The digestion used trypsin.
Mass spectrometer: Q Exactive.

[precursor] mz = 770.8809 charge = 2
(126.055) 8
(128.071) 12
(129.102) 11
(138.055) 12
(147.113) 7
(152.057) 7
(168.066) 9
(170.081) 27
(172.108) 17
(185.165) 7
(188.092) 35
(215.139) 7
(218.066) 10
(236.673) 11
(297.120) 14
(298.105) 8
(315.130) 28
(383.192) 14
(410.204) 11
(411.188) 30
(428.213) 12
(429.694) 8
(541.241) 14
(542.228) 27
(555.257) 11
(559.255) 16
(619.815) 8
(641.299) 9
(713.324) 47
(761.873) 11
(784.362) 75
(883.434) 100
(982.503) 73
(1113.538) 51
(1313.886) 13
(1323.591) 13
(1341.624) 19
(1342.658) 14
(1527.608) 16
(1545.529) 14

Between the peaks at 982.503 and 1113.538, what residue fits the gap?
That is a gap of 131.035, so it matches methionine (M) (residue mass 131.040).

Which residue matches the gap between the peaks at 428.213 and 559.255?
Delta = 131.042; match: methionine (M) (residue mass 131.040).

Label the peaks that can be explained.
y1	147.113
y4	555.257
y6	713.324
y7	784.362
y8	883.434
y9	982.503
y10	1113.538
b3	315.130
b4	428.213
b5	559.255
y1-H2O	129.102
b3-H2O	297.120
b3-NH3	298.105
b4-H2O	410.204
b4-NH3	411.188
b5-H2O	541.241
b5-NH3	542.228
b6-NH3	641.299
a2	172.108
parent-H2O(2+)	761.873

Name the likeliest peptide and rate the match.
QADLMVVAGTC[Carbamidomethyl]FTK [confident]

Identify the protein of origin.
NADH-quinone oxidoreductase subunit B (nuoB, Q7CQ50, Salmonella typhimurium), residues 92 to 105 (other genes whose proteins hold it: 2).